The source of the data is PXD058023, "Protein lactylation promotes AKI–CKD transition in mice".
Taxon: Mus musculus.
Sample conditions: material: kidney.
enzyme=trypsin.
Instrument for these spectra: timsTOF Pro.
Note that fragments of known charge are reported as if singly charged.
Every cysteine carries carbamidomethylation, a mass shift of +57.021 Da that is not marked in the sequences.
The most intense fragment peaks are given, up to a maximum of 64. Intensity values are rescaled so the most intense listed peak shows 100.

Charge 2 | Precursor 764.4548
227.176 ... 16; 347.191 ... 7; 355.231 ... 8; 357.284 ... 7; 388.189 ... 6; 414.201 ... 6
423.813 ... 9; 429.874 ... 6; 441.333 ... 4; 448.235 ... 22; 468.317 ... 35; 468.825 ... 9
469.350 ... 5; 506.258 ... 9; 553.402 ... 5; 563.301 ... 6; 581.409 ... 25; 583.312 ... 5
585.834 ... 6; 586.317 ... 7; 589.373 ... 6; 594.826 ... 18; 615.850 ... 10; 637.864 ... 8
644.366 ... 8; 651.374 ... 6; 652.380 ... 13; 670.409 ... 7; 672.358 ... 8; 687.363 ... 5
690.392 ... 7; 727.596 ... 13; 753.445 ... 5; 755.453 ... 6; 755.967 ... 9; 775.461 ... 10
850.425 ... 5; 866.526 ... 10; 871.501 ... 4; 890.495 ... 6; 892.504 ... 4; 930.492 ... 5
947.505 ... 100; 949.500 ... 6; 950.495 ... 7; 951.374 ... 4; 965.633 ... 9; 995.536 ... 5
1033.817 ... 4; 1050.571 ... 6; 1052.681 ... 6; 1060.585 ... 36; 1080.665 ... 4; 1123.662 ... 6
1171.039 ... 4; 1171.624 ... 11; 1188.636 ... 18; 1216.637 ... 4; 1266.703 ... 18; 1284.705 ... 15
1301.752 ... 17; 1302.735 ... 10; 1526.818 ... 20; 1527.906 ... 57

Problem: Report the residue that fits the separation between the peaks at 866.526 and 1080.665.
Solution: Gap of 214.139 observed, consistent with residue mass 214.132 for lysine (K) with hydroxyisobutyrylation.

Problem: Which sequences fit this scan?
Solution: ILLQIGDIK(hib)TAEK
Chance of being right: 0.90
Could also be: n/a

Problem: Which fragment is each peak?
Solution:
ion	m/z
y8	947.505
parent	1527.906
y9	1060.585
b4	468.317
b5	581.409
y4	448.235
y10^2	594.826
y10	1188.636
y11	1301.752
b2	227.176
y11-NH3	1284.705
y10-NH3	1171.624
b8	866.526
y6	775.461
int(LLQ)	355.231
y5-H2O	644.366
y3	347.191
y10-NH3^2	586.317
int(QIGD)	414.201
parent-H2O^2	755.453
y11^2	651.374
y7	890.495
a5	553.402
y8-NH3	930.492
b7	753.445
b9	1080.665

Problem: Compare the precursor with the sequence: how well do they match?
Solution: The mass error is +2.0 ppm, as the calculated m/z is 764.4533.

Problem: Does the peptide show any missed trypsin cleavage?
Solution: Zero.

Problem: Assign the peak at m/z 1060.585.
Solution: Peak m/z 1060.585 -> y9: the last 9 residues (IGDIKTAEK), charge 1+.

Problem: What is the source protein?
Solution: Trafficking protein particle complex subunit 12 (Trappc12, Q8K2L8), residues 651 to 663.